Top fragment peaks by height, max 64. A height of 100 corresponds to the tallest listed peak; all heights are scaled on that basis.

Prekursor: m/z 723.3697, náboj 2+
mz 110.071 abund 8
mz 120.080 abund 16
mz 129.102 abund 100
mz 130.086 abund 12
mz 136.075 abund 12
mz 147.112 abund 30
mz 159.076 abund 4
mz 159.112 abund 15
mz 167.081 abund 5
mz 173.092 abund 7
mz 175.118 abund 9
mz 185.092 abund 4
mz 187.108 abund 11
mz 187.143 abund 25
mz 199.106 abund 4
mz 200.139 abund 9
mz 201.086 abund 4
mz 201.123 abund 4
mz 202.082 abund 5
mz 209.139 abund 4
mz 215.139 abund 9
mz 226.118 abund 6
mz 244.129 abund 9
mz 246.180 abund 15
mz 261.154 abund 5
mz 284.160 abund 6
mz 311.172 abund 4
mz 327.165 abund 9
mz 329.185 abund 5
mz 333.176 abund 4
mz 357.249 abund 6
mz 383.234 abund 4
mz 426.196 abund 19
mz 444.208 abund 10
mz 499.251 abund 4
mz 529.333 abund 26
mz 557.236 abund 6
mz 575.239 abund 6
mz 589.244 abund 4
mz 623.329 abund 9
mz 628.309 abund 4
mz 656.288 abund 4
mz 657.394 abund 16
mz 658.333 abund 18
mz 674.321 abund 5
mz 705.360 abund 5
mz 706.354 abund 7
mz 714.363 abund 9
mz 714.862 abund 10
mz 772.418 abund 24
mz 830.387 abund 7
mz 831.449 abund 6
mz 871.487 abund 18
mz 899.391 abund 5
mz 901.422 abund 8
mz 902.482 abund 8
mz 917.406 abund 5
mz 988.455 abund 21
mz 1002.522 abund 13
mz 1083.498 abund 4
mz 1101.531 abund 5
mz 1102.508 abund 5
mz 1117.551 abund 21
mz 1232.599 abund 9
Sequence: EAKDMVDGAPSVVK
Assignment confidence: 99%
Competing matches: none
Mods: none; Chemical formula: C61H104N16O22S; Neutral mass: 1444.725 Da
Explained peaks:
129.102 y1-18
130.086 y1-17
147.112 y1
159.112 int. SV-28
167.081 int. PS-18
173.092 a2
185.092 int. PS
187.108 int. SV
200.139 int. AK
201.086 b2
226.118 int. GAP
244.129 int. KD
246.180 y2
284.160 int. PSV
311.172 b3-18
329.185 b3
426.196 b4-18
444.208 b4
529.333 y5
557.236 b5-18
623.329 y12^2
657.394 y7
674.321 b6
714.363 prec-18^2
714.862 prec-17^2
772.418 y8
871.487 y9
899.391 b9-18
917.406 b9
1002.522 y10
1117.551 y11

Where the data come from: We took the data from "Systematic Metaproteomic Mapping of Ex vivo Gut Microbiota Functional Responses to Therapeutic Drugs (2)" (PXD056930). Experimental condition: organism: human gut metagenome; material: feces (ex vivo cultured gut microbiota). Proteolysis was carried out with trypsin. The fragmentation method was HCD, and the measurements were made on Orbitrap Exploris 480.